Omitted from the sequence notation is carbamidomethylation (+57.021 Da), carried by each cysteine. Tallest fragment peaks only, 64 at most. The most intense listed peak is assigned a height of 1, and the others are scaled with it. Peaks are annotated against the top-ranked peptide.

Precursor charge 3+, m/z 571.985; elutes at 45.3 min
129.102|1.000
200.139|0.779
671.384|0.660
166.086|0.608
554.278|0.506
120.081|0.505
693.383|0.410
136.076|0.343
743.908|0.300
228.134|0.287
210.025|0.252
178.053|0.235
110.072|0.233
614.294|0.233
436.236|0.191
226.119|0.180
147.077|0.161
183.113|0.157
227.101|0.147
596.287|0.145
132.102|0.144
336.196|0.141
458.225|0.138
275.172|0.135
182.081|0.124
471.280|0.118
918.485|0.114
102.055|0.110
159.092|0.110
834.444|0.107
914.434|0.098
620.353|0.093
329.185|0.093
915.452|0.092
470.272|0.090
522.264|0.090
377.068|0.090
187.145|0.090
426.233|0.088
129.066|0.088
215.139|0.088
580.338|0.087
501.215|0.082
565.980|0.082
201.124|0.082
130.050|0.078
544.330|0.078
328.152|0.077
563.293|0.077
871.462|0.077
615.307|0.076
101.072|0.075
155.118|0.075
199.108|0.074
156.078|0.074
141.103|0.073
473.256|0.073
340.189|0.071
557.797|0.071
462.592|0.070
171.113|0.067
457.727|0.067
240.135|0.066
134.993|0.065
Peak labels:
a2 200.139
y12²⁺ 693.383
y13²⁺ 743.908
b2 228.134
y1 147.077
y2 275.172
y8 918.485
imm(E) 102.055
b3 329.185
b4 426.233
y1-H2O 129.066
y10²⁺ 580.338
precursor-H2O³⁺ 565.980
y1-NH3 130.050
int(TPE) 328.152
imm(Q) 101.072
int(PEI) 340.189
y12³⁺ 462.592
Peptide: NITPEIKSDIEKAKQ 99%
Modified residues: none
Molecular formula: C74H128N20O26
Theoretical neutral mass: 1712.9309 Da
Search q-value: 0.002
From protein: Carnitine O-acetyltransferase (CRAT, P43155)
Taxon: Homo sapiens
Measured neutral mass: 1712.933 Da
Peptide ends: one end was not made by the enzyme

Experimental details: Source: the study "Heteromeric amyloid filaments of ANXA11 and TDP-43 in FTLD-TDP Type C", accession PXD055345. Species of origin: Homo sapiens. Experimental condition: material: prefrontal cortex, sarkosyl-insoluble filament extract; clinical group: FTLD-TDP type C; extract: sarkosyl-insoluble, chymotrypsin digest; fraction: 2. The peptides come from proteins digested with chymotrypsin. These are HCD spectra acquired on Q Exactive Plus.